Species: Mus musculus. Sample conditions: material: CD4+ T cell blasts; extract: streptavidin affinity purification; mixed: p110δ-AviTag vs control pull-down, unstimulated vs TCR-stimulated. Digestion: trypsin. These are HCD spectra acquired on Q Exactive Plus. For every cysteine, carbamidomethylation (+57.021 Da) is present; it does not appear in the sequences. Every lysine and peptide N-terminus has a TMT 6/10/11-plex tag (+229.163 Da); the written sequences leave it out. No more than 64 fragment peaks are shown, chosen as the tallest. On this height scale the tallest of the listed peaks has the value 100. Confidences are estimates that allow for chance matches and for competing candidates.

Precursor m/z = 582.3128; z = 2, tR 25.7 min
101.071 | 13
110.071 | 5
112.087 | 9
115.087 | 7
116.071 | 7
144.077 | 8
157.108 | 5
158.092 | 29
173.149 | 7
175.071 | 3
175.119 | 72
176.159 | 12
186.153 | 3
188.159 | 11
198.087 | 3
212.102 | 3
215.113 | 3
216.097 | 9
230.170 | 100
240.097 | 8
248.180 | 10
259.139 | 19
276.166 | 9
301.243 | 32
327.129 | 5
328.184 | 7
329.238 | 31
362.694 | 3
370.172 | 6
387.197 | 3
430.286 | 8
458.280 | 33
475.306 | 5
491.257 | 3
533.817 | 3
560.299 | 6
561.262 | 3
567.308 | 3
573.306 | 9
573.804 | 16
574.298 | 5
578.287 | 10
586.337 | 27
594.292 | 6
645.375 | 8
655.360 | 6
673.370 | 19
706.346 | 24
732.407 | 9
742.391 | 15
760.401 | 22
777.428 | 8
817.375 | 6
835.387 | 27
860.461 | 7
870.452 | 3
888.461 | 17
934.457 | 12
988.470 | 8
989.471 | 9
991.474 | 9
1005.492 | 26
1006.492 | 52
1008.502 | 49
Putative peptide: VEQSSQTR (99%)
Error: -3.0 ppm
Bond coverage: 7 of 7
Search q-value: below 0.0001
Observed mass: 1162.611 Da
Residues whose order the peaks leave open: none
Annotated peaks:
immonium Q	101.071
immonium R-17	112.087
y1-18	157.108
y1-17	158.092
internal SS	175.071
y1	175.119
internal QS-18	198.087
internal QS	216.097
intact tag	230.170
y2-17	259.139
y2	276.166
a1	301.243
b1	329.238
y3-17	387.197
a2	430.286
b2	458.280
y4	491.257
y5-17	561.262
prec-18^2+	573.306
prec-17^2+	573.804
y5	578.287
b3	586.337
a4	645.375
b4-18	655.360
b4	673.370
y6	706.346
a5	732.407
b5-18	742.391
b5	760.401
y7-18	817.375
y7	835.387
a6	860.461
b6-18	870.452
b6	888.461